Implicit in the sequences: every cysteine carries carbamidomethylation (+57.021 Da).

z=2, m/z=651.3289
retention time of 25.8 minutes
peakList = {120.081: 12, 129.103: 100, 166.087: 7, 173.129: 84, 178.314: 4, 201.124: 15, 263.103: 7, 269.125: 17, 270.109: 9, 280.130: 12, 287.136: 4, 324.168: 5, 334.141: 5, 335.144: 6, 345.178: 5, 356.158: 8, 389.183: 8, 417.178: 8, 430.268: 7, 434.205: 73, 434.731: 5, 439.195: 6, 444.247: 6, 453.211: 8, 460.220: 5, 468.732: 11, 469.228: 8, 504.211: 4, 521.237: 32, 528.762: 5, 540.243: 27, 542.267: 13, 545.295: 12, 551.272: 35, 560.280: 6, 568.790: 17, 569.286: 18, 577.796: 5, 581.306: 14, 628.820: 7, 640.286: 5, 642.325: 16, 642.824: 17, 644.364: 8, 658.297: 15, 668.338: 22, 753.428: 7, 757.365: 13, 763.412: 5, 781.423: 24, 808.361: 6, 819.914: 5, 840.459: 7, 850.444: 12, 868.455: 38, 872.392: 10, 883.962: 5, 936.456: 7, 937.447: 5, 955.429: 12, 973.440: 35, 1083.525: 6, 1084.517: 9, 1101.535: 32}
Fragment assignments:
166.087	y1
280.130	y2
434.205	y4
521.237	y5
658.297	y6
757.365	y7
872.392	y8
973.440	y9
1101.535	y10
551.272	y10 2+
201.124	b2
430.268	b4
545.295	b5
644.364	b6
781.423	b7
868.455	b8
434.731	b8 2+
568.790	b11 2+
263.103	y2-NH3
417.178	y4-NH3
504.211	y5-NH3
640.286	y6-H2O
955.429	y9-H2O
1083.525	y10-H2O
1084.517	y10-NH3
542.267	y10-H2O 2+
763.412	b7-H2O
850.444	b8-H2O
560.280	b11-NH3 2+
173.129	a2
753.428	a7
840.459	a8
642.325	parent-H2O 2+
269.125	int. PGN
324.168	int. VHS
345.178	int. KTD
356.158	int. SPGN
439.195	int. DVHS
444.247	int. KTDV
453.211	int. TDVH
120.081	immonium F
642.824	parent-H2O 2+ M+1
First choice: SIKTDVHSPGNF
Estimated confidence: very high, 99%
Theoretical neutral mass: 1300.6412 Da
Intensity explained: 70%
Cleavages seen: 9 of 11
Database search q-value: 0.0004
Protein: Neprilysin (MME, P08473)
Taxon: Homo sapiens
Measured neutral mass: 1300.643 Da
Peptide ends: one end was not made by the enzyme
Order taken from the database: S1-I2, P9-G10

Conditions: This sample is of Homo sapiens origin. Experimental condition: method: Orbitrap Fusion Lumos, chymotrypsin digest, EThcD. The digesting enzyme was chymotrypsin. Fragmented using HCD.